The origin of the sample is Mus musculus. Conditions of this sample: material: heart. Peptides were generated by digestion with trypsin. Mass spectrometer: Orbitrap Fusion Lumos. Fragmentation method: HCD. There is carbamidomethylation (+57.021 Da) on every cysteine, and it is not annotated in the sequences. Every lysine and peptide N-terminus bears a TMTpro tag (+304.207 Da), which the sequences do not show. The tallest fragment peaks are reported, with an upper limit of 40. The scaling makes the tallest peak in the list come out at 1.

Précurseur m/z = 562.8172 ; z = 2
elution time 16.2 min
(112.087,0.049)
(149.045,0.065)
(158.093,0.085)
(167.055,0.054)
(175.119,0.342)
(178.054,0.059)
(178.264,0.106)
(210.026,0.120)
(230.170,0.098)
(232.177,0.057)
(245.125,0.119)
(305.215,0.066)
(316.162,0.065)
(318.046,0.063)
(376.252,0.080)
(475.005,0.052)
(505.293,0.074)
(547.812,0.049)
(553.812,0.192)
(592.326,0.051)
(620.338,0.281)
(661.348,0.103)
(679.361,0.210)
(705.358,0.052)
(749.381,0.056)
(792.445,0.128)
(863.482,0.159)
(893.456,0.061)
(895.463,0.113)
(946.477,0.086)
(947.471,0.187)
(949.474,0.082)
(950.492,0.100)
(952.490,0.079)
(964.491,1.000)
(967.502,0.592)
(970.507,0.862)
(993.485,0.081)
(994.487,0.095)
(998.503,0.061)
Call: AESSLASR
How sure: near certain, 99%
PTMs: only the fixed ones; Molecular formula: C40[13C]7H82N12[15N]2O17; Theoretical neutral mass: 1123.6158 Da; Error: +3.6 ppm; Share of listed intensity explained: 33%; Cleavages seen: 7 of 7; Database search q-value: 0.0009; Protein's organism: Mus musculus; Residues the ladder does not order: none
Annotated peaks: 175.12 y(1) +R | 620.34 y(6) | 749.38 y(7) +E | 376.25 b(1) +A | 505.29 b(2) +E | 592.33 b(3) +S | 679.36 b(4) +S | 792.45 b(5) +L | 863.48 b(6) +A | 158.09 y(1)-17 | 245.13 y(2)-17 | 316.16 y(3)-17 | 661.35 b(4)-18 | 553.81 p-18^2+ | 112.09 immonium R-17 | 305.22 intact tag